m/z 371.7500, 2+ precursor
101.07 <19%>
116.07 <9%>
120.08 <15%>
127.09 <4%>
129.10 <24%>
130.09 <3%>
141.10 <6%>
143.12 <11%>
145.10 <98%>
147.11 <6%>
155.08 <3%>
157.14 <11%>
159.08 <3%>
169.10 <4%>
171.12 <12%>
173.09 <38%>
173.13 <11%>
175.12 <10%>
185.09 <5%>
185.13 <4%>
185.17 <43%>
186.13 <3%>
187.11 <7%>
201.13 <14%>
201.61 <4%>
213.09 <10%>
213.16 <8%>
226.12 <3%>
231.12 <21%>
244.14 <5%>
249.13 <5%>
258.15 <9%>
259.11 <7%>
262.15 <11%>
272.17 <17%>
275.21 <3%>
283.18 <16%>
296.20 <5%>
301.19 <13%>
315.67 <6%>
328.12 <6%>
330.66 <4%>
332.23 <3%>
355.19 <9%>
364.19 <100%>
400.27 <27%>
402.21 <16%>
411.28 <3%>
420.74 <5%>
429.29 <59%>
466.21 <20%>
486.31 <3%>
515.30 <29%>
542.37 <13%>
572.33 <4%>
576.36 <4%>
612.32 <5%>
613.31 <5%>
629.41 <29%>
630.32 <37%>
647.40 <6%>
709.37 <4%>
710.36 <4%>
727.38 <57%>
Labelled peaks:
* 147.11 = y1 +K
* 275.21 = y2 +K
* 332.23 = y3 +G
* 429.29 = y4 +P
* 542.37 = y5 +I
* 629.41 = y6 +S
* 201.13 = b2 +IS
* 129.10 = y1-H2O
* 130.09 = y1-NH3
* 411.28 = y4-H2O
* 296.20 = b3-H2O
* 173.13 = a2
Putative IDs:
  ISIPGKK: very high
Modifications: none
Elemental formula: C34H63N9O9
Explained intensity: 18%
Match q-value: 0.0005
Order taken from the database: none

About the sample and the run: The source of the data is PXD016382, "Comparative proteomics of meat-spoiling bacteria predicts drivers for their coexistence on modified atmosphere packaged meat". Conditions of this sample: material: bacterial cells; medium: meat simulation medium; time: exponential growth phase. For digestion, trypsin was used. Fragmentation by HCD; spectra measured on Q Exactive HF-X.